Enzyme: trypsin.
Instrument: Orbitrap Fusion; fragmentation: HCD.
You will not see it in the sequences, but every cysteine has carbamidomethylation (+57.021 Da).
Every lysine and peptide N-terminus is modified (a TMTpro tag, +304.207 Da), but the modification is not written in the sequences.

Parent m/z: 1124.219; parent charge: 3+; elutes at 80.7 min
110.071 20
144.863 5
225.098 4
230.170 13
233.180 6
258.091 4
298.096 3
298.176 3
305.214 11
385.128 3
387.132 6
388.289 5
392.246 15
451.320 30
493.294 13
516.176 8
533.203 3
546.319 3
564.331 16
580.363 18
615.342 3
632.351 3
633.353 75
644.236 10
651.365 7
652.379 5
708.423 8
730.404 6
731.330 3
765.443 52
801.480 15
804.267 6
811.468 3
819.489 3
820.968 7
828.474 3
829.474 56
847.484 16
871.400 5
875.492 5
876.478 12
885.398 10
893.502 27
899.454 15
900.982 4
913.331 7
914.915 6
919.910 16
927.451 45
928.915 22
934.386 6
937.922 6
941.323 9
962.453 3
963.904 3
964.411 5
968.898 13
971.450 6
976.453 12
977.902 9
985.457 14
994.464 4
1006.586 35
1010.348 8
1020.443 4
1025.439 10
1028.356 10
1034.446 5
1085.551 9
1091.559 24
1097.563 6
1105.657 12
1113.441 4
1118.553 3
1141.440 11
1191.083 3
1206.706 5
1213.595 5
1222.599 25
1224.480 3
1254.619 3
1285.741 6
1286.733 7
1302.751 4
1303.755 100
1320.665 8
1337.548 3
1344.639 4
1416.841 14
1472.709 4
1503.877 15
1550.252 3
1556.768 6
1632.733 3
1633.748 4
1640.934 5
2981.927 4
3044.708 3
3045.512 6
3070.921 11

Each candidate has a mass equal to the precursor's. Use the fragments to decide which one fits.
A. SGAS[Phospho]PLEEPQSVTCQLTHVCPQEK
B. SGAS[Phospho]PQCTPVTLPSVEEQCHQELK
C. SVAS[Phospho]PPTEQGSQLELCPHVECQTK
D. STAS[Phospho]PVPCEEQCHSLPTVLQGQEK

Answer: D

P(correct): 0.99
Peak labels:
- 110.071: immonium H
- 225.098: internal-HS
- 258.091: internal-PC
- 298.096: internal-CH
- 298.176: internal-SLP
- 305.214: cleaved tag
- 385.128: internal-CHS
- 387.132: internal-PCE
- 392.246: b1
- 451.320: y1
- 493.294: b2
- 516.176: internal-PCEE
- 546.319: b3-H2O
- 564.331: b3
- 580.363: y2
- 633.353: b4-H3PO4
- 644.236: internal-PCEEQ
- 652.379: y9^2+
- 708.423: y3
- 730.404: b5-H3PO4
- 731.330: b4
- 765.443: y4
- 804.267: internal-PCEEQC
- 820.968: y12^2+
- 829.474: b6-H3PO4
- 875.492: y5-H2O
- 876.478: y5-NH3
- 885.398: b13-H3PO4^2+
- 893.502: y5
- 899.454: a6
- 900.982: y13^2+
- 927.451: b6
- 928.915: b14-H3PO4^2+
- 934.386: b13^2+
- 968.898: b14-H2O^2+
- 977.902: b14^2+
- 985.457: b15-H3PO4^2+
- 1006.586: y6
- 1025.439: b15-H2O^2+
- 1034.446: b15^2+
- 1085.551: y16-NH3^2+
- 1091.559: precursor-H3PO4^3+
- 1105.657: y7
- 1206.706: y8
- 1213.595: y18-H2O^2+
- 1222.599: y18^2+
- 1254.619: b20-H3PO4^2+
- 1285.741: y9-H2O
- 1286.733: y9-NH3
- 1303.755: y9
- 1320.665: y20^2+
- 1344.639: b10-H3PO4
- 1416.841: y10
- 1472.709: b11-H3PO4
- 1503.877: y11
- 1632.733: b12-H3PO4
- 1633.748: b12-H3PO4 iso1
- 1640.934: y12